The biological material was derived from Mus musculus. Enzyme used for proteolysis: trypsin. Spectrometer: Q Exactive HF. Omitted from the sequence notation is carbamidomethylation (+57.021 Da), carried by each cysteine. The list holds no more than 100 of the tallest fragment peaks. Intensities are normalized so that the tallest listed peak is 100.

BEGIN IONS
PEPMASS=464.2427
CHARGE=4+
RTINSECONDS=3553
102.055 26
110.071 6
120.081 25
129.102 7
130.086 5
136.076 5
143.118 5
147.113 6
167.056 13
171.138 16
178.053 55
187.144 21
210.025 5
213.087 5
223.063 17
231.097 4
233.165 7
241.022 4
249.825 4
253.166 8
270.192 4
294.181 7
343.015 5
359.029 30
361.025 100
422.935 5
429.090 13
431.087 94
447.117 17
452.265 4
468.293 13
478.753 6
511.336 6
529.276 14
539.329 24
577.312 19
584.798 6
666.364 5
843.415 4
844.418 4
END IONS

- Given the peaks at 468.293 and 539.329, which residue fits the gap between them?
  Observed difference: 71.036. Matching residue: alanine (A). Residue mass: 71.037.

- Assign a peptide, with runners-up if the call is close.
  LRPTAEETLEHPWFK
Probability correct: 0.99

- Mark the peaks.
  m/z 147.113: y1
m/z 294.181: y2
m/z 577.312: y4
m/z 843.415: y6
m/z 478.753: y7++
m/z 529.276: y8++
m/z 270.192: b2
m/z 468.293: b4
m/z 539.329: b5
m/z 129.102: y1-H2O
m/z 130.086: y1-NH3
m/z 584.798: y9-H2O++
m/z 253.166: b2-NH3
m/z 511.336: a5
m/z 102.055: imm E
m/z 110.071: imm H
m/z 120.081: imm F
m/z 844.418: y6 M+1

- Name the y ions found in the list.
  y1, y2, y4, y6, y7 and y8.